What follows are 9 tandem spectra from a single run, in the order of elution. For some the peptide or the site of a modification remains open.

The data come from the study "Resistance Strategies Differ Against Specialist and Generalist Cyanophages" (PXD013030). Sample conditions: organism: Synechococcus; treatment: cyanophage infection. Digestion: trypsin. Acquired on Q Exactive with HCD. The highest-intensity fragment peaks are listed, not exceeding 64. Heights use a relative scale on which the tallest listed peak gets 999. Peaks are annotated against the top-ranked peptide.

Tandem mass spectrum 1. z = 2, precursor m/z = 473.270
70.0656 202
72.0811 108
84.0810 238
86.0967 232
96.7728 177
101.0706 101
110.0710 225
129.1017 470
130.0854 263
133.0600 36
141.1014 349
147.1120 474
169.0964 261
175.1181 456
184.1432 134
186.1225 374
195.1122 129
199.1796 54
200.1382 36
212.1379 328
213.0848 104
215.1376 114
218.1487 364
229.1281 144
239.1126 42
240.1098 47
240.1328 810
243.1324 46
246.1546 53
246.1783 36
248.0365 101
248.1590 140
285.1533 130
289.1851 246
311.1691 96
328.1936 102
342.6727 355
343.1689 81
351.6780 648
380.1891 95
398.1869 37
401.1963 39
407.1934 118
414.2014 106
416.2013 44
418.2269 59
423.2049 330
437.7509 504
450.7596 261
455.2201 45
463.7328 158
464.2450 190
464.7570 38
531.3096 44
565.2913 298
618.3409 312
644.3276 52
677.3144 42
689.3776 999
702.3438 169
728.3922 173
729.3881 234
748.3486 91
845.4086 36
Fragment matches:
m/z 147.11: y1
m/z 218.15: y2
m/z 289.19: y3
m/z 418.23: y4
m/z 531.31: y5
m/z 618.34: y6
m/z 689.38: y7
m/z 437.75: y8^2
m/z 328.19: b3
m/z 728.39: b7
m/z 129.10: y1-H2O
m/z 130.09: y1-NH3
m/z 200.14: y2-H2O
m/z 401.20: y4-NH3
m/z 240.13: b2-NH3
m/z 311.17: b3-NH3
m/z 464.76: p-NH3^2
m/z 84.08: imm(K-NH3)
m/z 86.10: imm(L/I)
Top hit: AK[Carbamidomethyl]ASLEAAK (60%); or [Carbamidomethyl]-AKASLEAAK (15%); or none of these (25%)
Same sequence; the site is what is uncertain.
Precursor neutral mass: 944.525 Da

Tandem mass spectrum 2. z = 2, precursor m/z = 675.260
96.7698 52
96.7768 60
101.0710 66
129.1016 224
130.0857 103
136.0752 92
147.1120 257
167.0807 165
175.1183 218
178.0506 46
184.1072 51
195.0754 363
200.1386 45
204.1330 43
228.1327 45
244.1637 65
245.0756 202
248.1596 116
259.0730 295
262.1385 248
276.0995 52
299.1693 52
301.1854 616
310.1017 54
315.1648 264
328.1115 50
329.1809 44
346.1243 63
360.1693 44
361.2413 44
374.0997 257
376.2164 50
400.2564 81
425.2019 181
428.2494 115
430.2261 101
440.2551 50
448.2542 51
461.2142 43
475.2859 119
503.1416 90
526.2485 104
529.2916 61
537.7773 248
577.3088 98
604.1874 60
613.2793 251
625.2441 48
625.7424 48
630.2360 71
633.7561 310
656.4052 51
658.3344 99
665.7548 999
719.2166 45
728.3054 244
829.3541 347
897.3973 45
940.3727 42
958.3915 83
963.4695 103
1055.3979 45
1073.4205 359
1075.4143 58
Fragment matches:
m/z 147.11: y1
m/z 262.14: y2
m/z 425.20: y3
m/z 526.25: y4
m/z 613.28: y5
m/z 728.31: y6
m/z 829.35: y7
m/z 958.39: y8
m/z 1073.42: y9
m/z 276.10: b2
m/z 129.10: y1-H2O
m/z 130.09: y1-NH3
m/z 259.07: b2-NH3
m/z 374.10: b3-NH3
m/z 503.14: b4-NH3
m/z 604.19: b5-NH3
m/z 719.22: b6-NH3
m/z 101.07: a1
m/z 665.75: p-H2O^2
m/z 245.08: int DE
m/z 328.11: int DET-H2O
m/z 346.12: int DET
m/z 136.08: imm(Y)
Top hit: QM[Oxidation]DETDSTYDK at M+1 (90%)
Precursor neutral mass: 1348.505 Da (M+1 peak); Residues the ladder does not order: Q1-M2

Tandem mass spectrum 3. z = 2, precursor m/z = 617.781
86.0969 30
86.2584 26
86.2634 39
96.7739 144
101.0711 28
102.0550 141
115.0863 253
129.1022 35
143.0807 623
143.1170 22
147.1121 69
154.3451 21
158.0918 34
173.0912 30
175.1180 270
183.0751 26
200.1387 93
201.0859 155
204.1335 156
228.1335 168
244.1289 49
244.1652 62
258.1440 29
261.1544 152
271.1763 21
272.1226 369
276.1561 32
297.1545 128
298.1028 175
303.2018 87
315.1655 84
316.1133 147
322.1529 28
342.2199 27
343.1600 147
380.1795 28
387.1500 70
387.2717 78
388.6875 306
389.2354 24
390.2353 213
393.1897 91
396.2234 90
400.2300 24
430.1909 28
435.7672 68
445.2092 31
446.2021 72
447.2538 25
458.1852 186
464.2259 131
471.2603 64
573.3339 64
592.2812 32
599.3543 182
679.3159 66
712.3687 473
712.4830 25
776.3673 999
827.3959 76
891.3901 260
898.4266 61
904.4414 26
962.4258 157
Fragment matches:
m/z 175.12: y1
m/z 322.15: y2
m/z 393.19: y3
m/z 464.23: y4
m/z 592.28: y5
m/z 679.32: y6
m/z 776.37: y7
m/z 388.69: y7^2
m/z 891.39: y8
m/z 446.20: y8^2
m/z 962.43: y9
m/z 143.08: b2
m/z 272.12: b3
m/z 343.16: b4
m/z 458.19: b5
m/z 158.09: y1-NH3
m/z 400.23: y4-CH4SO
m/z 712.37: y7-CH4SO
m/z 827.40: y8-CH4SO
m/z 898.43: y9-CH4SO
m/z 115.09: a2
m/z 244.13: a3
m/z 315.17: a4
m/z 430.19: a5
m/z 173.09: int AE-CO
m/z 183.08: int AE-H2O
m/z 201.09: int AE
m/z 298.10: int EAD-H2O
m/z 316.11: int EAD
m/z 387.15: int AEAD
m/z 101.07: imm(Q)
m/z 102.06: imm(E)
Top hit: AAEADPSQAAM[Oxidation]R at M+1 (99%)
Precursor neutral mass: 1233.547 Da (M+1 peak); Residues the ladder does not order: none

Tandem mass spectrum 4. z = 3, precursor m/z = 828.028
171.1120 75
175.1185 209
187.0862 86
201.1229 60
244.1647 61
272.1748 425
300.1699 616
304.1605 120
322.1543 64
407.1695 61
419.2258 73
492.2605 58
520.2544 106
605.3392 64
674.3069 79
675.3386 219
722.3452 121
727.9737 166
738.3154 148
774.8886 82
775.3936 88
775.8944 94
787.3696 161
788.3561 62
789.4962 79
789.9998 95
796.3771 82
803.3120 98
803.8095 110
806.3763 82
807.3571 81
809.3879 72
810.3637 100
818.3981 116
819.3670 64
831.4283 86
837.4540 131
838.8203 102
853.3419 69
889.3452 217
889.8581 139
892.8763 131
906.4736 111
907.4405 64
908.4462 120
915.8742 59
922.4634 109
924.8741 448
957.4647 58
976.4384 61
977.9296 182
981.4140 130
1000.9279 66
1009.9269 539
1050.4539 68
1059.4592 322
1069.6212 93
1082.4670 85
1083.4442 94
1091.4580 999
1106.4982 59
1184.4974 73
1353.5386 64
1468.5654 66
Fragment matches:
m/z 175.12: y1
m/z 304.16: y2
m/z 853.34: y7
m/z 1353.54: y11
m/z 1468.57: y12
m/z 803.31: y13^2
m/z 924.87: y16^2
m/z 981.41: y17^2
m/z 1009.93: y18^2
m/z 1091.46: y19^2
m/z 727.97: y19^3
m/z 1184.50: y20^2
m/z 790.00: y20^3
m/z 300.17: b2
m/z 520.25: b4
m/z 674.31: y6-CH4SO
m/z 892.88: y16-CH4SO^2
m/z 915.87: y16-H2O^2
m/z 977.93: y18-CH4SO^2
m/z 1000.93: y18-H2O^2
m/z 1059.46: y19-CH4SO^2
m/z 272.17: a2
m/z 492.26: a4
m/z 171.11: int GI
m/z 407.17: int WYG
m/z 803.81: y13^2 M+1
Top hit: IWYGIATAHDFESHDGM[Oxidation]TEER at M+1 (99%)
Precursor neutral mass: 2481.062 Da (M+1 peak); Residues the ladder does not order: A6-A8, F11-H14, D15-E19

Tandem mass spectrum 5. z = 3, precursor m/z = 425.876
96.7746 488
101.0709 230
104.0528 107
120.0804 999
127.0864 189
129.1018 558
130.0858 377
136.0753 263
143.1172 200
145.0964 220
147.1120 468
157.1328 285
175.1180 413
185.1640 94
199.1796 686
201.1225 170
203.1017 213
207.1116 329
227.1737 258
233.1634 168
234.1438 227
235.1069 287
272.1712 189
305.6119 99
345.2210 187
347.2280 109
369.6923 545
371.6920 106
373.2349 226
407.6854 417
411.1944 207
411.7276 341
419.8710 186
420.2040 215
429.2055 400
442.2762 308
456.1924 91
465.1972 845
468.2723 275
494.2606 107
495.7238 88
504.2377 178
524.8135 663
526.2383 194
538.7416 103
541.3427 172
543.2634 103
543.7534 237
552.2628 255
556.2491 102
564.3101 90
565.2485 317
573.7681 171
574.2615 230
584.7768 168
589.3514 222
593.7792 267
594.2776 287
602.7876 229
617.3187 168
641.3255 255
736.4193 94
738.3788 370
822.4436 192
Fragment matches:
m/z 147.11: y1
m/z 234.14: y2
m/z 347.23: y3
m/z 495.72: y8^2
m/z 552.26: y9^2
m/z 602.79: y10^2
m/z 129.10: y1-H2O
m/z 130.09: y1-NH3
m/z 543.26: y9-H2O^2
m/z 543.75: y9-NH3^2
m/z 593.78: y10-H2O^2
m/z 594.28: y10-NH3^2
m/z 145.10: a2
m/z 419.87: p-H2O^3
m/z 420.20: p-NH3^3
m/z 136.08: imm(Y)
Top hit: ATLVIYDDLSK with a calcium ion in place of two protons (+37.947 Da); the site is not settled (90%)
Precursor neutral mass: 1274.606 Da

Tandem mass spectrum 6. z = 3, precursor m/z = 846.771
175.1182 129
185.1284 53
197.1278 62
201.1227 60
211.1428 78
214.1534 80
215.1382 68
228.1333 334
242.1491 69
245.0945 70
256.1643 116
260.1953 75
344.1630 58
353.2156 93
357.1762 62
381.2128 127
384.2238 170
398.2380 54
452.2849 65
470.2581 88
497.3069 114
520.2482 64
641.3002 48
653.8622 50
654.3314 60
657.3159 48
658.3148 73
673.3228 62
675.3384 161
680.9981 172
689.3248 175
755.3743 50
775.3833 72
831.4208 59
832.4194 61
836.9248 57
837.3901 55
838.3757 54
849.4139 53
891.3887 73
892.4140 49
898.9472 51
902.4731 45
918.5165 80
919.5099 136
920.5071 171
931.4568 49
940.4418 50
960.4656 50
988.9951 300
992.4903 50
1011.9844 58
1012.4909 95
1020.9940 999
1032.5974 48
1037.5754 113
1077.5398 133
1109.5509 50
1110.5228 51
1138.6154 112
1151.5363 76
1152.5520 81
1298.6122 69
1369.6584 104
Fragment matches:
m/z 260.20: y2
m/z 689.32: y6
m/z 931.46: y8
m/z 1151.54: y10
m/z 1298.61: y11
m/z 1369.66: y12
m/z 849.41: y16^2
m/z 898.95: y17^2
m/z 1020.99: y19^2
m/z 1077.54: y20^2
m/z 256.16: b3
m/z 384.22: b4
m/z 497.31: b5
m/z 641.30: y11-NH3^2
m/z 989.00: y19-CH4SO^2
m/z 1011.98: y19-H2O^2
m/z 1012.49: y19-NH3^2
m/z 344.16: int PM[Oxidation]V
Top hit: GVVQIPM[Oxidation]VGGTIAFGYNKPGC[Carbamidomethyl]DLK at M+1 (85%); or none of these (15%)
Precursor neutral mass: 2537.291 Da (M+1 peak); Residues the ladder does not order: G1-V3, P6-M7, G9-I12, G15-Y16, N17-K18, P19-D22, L23-K24

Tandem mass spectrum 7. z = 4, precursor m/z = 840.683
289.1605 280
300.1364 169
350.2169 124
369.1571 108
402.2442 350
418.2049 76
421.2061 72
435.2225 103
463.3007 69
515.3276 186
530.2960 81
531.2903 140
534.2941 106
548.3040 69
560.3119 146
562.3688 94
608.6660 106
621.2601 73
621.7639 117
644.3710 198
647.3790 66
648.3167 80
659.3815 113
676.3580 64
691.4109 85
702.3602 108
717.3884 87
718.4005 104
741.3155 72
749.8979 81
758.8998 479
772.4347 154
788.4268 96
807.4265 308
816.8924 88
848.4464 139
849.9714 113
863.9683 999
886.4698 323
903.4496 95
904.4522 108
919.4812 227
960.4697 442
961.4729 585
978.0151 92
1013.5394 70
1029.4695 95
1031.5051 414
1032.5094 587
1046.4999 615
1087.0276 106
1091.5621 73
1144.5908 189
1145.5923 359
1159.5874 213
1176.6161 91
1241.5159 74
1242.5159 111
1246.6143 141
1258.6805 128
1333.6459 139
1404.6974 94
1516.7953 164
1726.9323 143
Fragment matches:
m/z 289.16: y2
m/z 402.24: y3
m/z 515.33: y4
m/z 644.37: y5
m/z 772.43: y6
m/z 886.47: y7
m/z 1046.50: y8
m/z 1159.59: y9
m/z 1246.61: y10
m/z 1333.65: y11
m/z 816.89: y14^2
m/z 350.22: b3
m/z 463.30: b4
m/z 562.37: b5
m/z 691.41: b6
m/z 702.36: b12^2
m/z 1516.80: b13
m/z 758.90: b13^2
m/z 807.43: b14^2
m/z 1726.93: b15
m/z 863.97: b15^2
m/z 608.67: b16^3
m/z 978.02: b17^2
m/z 1013.54: b18^2
m/z 435.22: y7-NH3^2
m/z 1029.47: y8-NH3
m/z 749.90: b13-H2O^2
m/z 1091.56: b20-H2O^2
m/z 300.14: int PMA
Top hit: VLHLVEKPEQDDLPLPMASSLC[Carbamidomethyl]NQEIINR at M+1 (99%)
Precursor neutral mass: 3358.703 Da (M+1 peak); Residues the ladder does not order: V1-H3, K7-D12, N28-R29

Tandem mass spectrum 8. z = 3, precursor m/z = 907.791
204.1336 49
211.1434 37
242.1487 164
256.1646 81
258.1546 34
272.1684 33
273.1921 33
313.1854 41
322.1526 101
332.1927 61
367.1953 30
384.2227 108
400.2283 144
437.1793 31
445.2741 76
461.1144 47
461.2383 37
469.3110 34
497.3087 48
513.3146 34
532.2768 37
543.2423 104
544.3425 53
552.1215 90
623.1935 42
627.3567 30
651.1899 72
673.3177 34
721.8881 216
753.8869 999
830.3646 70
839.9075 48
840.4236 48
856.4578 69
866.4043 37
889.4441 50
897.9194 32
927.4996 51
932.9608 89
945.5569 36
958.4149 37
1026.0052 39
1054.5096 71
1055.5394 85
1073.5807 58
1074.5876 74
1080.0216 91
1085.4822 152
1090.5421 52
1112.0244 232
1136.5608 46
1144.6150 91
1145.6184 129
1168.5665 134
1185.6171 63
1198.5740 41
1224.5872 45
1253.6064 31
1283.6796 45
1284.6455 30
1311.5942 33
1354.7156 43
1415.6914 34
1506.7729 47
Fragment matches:
m/z 322.15: y2
m/z 437.18: y3
m/z 1253.61: y11
m/z 1506.77: y13
m/z 753.89: y13^2
m/z 839.91: y15^2
m/z 889.44: y16^2
m/z 932.96: y17^2
m/z 1026.01: y18^2
m/z 1054.51: y19^2
m/z 1112.02: y20^2
m/z 1168.57: y21^2
m/z 256.16: b3
m/z 384.22: b4
m/z 497.31: b5
m/z 258.15: y2-CH4SO
m/z 721.89: y13-CH4SO^2
m/z 1080.02: y20-CH4SO^2
m/z 1136.56: y21-CH4SO^2
m/z 367.20: b4-NH3
m/z 469.31: a5
m/z 211.14: int PL
m/z 242.15: int LQ
m/z 313.19: int ALQ
Top hit: AALQLN[Deamidated]GWSVGDPRPPLSPLPDDM[Oxidation]R at M+2 (90%)
Precursor neutral mass: 2720.351 Da (M+2 peak); Residues the ladder does not order: A1-L3, G11-D12, P13-R14, P15-D22, M24-R25

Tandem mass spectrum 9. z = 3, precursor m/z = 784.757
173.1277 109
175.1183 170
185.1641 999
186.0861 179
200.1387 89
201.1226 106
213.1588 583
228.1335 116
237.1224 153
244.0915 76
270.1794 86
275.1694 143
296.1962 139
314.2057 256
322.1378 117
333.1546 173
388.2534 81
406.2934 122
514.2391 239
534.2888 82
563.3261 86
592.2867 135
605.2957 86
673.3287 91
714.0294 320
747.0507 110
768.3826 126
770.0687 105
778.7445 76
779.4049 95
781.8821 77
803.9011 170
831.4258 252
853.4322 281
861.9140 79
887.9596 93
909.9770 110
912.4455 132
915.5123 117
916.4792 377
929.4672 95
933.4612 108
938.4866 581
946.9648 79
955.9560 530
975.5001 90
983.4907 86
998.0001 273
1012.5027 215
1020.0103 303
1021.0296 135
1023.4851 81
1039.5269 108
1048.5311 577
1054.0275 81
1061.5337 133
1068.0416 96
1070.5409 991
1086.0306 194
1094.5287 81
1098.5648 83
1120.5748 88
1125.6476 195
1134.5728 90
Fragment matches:
m/z 275.17: y3
m/z 388.25: y4
m/z 915.51: y9
m/z 1125.65: y11
m/z 563.33: y11^2
m/z 768.38: y15^2
m/z 803.90: y16^2
m/z 853.43: y17^2
m/z 909.98: y18^2
m/z 938.49: y19^2
m/z 1020.01: y20^2
m/z 1070.54: y21^2
m/z 714.03: y21^3
m/z 747.05: y22^3
m/z 213.16: b2
m/z 314.21: b3
m/z 534.29: b5
m/z 200.14: y2-H2O
m/z 201.12: y2-NH3
m/z 1061.53: y21-H2O^2
m/z 296.20: b3-H2O
m/z 185.16: a2
m/z 778.74: p-H2O^3
m/z 228.13: int VAG
m/z 270.18: int GIV
m/z 322.14: int TYG
Top hit: LVTYGIVAGDVTPIEEIGVIGAK and a potassium ion in place of a proton (+37.956 Da), position not fixed by the fragments (90%)
Precursor neutral mass: 2351.249 Da